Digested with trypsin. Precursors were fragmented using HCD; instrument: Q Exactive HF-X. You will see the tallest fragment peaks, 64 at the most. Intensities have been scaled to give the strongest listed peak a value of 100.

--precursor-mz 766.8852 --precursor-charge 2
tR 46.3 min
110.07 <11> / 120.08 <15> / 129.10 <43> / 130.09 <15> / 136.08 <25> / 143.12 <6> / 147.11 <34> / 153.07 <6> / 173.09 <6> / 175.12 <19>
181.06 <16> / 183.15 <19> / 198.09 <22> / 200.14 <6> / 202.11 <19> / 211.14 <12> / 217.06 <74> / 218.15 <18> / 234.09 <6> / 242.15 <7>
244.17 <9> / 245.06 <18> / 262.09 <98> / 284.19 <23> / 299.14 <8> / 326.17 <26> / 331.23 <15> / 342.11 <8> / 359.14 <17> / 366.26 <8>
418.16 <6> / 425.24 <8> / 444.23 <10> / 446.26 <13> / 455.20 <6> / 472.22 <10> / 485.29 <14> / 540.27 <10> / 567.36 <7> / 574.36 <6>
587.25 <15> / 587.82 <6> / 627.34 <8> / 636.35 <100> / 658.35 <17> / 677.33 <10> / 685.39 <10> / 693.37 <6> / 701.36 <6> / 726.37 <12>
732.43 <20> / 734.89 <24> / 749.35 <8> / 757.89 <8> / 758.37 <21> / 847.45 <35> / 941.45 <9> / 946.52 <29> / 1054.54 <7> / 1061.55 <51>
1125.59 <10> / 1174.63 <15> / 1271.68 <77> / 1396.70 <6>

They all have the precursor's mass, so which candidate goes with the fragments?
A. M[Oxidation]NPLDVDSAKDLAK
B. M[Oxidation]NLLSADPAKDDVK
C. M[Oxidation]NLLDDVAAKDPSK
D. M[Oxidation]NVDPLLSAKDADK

Which one? A, M[Oxidation]NPLDVDSAKDLAK. b and y ions matched to peaks: 18 for A, 6 for B, 5 for C and 6 for D.

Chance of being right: 99%
Peak assignments: 129.10 = y1-18, 130.09 = y1-17, 147.11 = y1, 183.15 = int. PL-28, 198.09 = b2-64, 200.14 = y2-18, 211.14 = int. PL, 218.15 = y2, 234.09 = a2, 245.06 = b2-17, 262.09 = b2, 326.17 = int. PLD, 331.23 = y3, 342.11 = b3-17, 359.14 = b3, 425.24 = int. PLDV, 444.23 = a4, 446.26 = y4, 455.20 = b4-17, 472.22 = b4, 540.27 = int. PLDVD, 574.36 = y5, 587.25 = b5, 587.82 = y11^2, 627.34 = y12-18^2, 636.35 = y12^2, 693.37 = y13^2, 732.43 = y7, 734.89 = parent-64^2, 757.89 = parent-18^2, 758.37 = parent-17^2, 847.45 = y8, 946.52 = y9, 1061.55 = y10, 1174.63 = y11, 1271.68 = y12